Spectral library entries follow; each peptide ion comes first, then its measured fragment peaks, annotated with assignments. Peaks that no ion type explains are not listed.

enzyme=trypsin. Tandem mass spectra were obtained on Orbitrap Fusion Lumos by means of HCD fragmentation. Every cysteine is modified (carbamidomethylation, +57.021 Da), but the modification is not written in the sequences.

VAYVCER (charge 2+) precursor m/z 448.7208
136.0763	24 = immonium Y
143.1185	27 = a2
171.1137	21 = b2
175.1196	29 = y1
334.1749	4 = b3
363.6646	5 = y5++
464.1938	32 = y3
563.2628	37 = y4
726.3271	100 = y5
797.3640	61 = y6
Match confidence: 98%